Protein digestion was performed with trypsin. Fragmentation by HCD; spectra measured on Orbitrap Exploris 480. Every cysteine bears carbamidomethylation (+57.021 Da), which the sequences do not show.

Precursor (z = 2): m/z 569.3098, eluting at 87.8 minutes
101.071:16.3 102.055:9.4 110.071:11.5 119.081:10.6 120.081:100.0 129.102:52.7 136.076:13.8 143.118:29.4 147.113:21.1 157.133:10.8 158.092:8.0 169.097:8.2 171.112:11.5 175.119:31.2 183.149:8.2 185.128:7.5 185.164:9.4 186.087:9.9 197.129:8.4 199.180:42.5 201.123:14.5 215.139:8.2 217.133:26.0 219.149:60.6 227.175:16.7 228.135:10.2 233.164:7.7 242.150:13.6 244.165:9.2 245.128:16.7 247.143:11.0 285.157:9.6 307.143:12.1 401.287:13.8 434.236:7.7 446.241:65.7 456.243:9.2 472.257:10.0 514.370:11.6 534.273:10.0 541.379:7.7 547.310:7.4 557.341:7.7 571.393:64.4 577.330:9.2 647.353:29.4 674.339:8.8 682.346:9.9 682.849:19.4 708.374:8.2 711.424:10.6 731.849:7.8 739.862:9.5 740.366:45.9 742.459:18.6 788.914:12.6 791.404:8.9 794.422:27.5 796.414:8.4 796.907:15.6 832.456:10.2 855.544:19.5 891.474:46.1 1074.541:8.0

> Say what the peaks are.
{"120.081": "F immonium", "129.102": "y1-H2O", "147.113": "y1", "219.149": "a2", "247.143": "b2", "307.143": "y2", "446.241": "y7^2", "472.257": "internal PFLN", "534.273": "y4", "647.353": "y5", "794.422": "y6", "891.474": "y7"}

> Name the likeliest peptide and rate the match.
FVPFLNICK
Match probability: 99%

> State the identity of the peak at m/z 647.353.
The annotation at m/z 647.353 is y5, which stands for the last 5 residues (LNICK), charge 1+.

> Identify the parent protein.
4-hydroxy-3-methylbut-2-en-1-yl diphosphate synthase (flavodoxin) (ispG, Q8A4T0, Bacteroides thetaiotaomicron), residues 143 to 151; number of other genes with the same peptide: 3.